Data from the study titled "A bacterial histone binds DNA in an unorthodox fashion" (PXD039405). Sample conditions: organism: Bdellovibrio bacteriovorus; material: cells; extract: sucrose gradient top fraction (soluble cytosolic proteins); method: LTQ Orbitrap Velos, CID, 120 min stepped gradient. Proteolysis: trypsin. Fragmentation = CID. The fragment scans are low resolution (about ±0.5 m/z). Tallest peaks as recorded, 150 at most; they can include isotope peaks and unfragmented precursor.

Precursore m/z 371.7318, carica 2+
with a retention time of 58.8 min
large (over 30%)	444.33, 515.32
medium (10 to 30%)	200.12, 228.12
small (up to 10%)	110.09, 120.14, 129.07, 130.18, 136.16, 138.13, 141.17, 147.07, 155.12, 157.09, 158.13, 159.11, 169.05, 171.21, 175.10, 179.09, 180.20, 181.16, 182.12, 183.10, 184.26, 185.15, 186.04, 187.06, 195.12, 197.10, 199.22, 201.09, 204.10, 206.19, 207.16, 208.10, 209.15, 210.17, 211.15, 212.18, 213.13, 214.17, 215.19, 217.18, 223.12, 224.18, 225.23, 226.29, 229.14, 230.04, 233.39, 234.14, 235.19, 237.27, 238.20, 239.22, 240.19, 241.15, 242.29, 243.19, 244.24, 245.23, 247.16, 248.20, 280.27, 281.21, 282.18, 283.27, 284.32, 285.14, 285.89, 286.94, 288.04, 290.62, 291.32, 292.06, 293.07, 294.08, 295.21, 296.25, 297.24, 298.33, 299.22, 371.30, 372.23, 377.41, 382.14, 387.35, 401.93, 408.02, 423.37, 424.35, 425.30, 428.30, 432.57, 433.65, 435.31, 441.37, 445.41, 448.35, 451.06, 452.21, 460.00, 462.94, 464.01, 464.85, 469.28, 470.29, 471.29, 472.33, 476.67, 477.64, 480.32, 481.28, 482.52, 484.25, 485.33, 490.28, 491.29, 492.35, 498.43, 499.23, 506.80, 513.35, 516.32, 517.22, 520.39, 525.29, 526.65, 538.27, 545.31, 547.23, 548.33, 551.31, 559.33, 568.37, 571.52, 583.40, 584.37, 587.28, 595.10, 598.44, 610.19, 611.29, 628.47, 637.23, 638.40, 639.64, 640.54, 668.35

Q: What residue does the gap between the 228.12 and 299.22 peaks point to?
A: A residue mass of 71.04, that of alanine (A), matches the observed gap of 71.10.

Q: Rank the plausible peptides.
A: NLAGIVR 0.99

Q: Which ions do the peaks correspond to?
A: y1 = 175.10, a2 = 200.12, b2 = 228.12, b3-H2O = 281.21, b3-NH3 = 282.18, b3 = 299.22, y4 = 444.33, y4 13C = 445.41, y5 = 515.32, y5 13C = 516.32

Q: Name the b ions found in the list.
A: b2 and b3.